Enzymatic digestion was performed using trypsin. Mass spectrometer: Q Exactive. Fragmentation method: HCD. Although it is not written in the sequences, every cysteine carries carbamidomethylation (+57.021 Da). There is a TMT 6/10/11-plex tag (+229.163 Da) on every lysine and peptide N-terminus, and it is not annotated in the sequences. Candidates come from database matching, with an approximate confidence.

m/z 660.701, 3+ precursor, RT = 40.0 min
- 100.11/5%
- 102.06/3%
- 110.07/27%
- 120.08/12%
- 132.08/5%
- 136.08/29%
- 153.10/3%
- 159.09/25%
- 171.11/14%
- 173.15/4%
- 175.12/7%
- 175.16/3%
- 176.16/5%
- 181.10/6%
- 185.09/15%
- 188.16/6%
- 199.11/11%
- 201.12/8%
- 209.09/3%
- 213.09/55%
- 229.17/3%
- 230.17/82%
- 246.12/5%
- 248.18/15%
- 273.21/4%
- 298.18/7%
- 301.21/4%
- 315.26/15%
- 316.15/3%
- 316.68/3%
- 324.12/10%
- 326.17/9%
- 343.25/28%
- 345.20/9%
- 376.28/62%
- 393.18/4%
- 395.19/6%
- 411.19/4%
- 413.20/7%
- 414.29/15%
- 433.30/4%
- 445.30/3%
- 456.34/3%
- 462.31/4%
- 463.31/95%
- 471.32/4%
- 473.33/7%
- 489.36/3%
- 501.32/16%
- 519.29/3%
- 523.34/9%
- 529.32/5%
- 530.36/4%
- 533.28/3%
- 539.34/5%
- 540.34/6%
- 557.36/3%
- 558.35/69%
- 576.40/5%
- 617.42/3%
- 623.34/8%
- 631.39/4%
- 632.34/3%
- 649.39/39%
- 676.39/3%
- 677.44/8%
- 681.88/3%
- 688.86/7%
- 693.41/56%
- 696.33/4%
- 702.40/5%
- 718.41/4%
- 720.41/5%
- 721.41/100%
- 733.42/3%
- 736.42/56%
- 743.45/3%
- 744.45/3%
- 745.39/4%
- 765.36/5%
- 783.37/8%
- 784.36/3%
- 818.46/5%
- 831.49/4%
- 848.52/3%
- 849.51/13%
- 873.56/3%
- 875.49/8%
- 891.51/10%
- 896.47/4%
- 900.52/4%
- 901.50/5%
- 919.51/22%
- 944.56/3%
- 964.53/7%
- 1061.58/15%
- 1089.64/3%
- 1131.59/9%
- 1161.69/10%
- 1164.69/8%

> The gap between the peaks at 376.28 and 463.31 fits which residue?
The spacing of 87.03 matches serine (S), whose residue mass is 87.03.

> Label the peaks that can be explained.
m/z 376.28: y1 +K
m/z 463.31: y2 +S
m/z 649.39: y3 +W
m/z 736.42: y4 +S
m/z 849.51: y5 +I
m/z 964.53: y6 +D
m/z 1061.58: y7 +P
m/z 343.25: b1 +I
m/z 414.29: b2 +A
m/z 501.32: b3 +S
m/z 558.35: b4 +G
m/z 721.41: b5 +Y
m/z 818.46: b6 +P
m/z 919.51: b7 +T
m/z 1131.59: b9 +PD
m/z 445.30: y2-H2O
m/z 316.68: y3-NH3++
m/z 718.41: y4-H2O
m/z 831.49: y5-H2O
m/z 540.34: b4-H2O
m/z 901.50: b7-H2O
m/z 315.26: a1
m/z 473.33: a3
m/z 693.41: a5
m/z 891.51: a7
m/z 171.11: int(PT-CO)
m/z 181.10: int(PT-H2O)
m/z 185.09: int(PD-CO)
m/z 199.11: int(PT)
m/z 201.12: int(IS)
m/z 213.09: int(PD)
m/z 316.15: int(DIS)
m/z 326.17: int(PDI)
m/z 411.19: int(PTPD)
m/z 413.20: int(PDIS)
m/z 136.08: imm Y
m/z 159.09: imm W
m/z 230.17: whole tag

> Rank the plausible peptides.
IASGYPTPDISWSK
Match confidence: 99%

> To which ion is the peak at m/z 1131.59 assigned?
The signal at m/z 1131.59 corresponds to b9, namely the first 9 residues (IASGYPTPD), charge 1+.

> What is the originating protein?
Basement membrane-specific heparan sulfate proteoglycan core protein (HSPG2, P98160), residues 3597 to 3610.

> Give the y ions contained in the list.
y1, y2, y3, y4, y5, y6 and y7.